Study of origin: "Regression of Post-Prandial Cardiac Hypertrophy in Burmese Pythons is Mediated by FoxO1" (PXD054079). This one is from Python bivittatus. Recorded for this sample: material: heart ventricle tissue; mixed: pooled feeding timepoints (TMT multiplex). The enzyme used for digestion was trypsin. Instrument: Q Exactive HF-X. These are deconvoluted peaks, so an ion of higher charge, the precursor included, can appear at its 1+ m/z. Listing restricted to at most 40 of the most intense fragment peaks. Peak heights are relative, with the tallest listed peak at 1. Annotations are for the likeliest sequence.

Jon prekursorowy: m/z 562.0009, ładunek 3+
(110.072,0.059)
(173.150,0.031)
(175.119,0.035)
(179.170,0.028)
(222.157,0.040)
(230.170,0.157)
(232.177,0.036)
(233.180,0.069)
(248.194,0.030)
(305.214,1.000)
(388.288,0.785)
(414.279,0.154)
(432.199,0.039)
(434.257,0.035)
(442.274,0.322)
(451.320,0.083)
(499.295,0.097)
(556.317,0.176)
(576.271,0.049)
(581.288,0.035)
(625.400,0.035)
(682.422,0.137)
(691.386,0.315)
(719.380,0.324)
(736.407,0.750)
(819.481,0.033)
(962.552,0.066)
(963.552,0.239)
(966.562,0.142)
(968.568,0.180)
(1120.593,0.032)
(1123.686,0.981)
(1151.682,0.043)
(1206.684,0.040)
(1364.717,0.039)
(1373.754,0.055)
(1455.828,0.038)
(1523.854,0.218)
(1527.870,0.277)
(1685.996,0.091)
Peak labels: 305.214 is whole tag | 451.320 is y1 | 556.317 is prec-NH3^3+ | 1120.593 is b8
Possible sequences:
- (+304.21)-RPSTEGSTIK(+304.21) (60%)
- (+304.21)-EDVAK(+304.21)LSGTR (10%)
- another sequence or form (30%)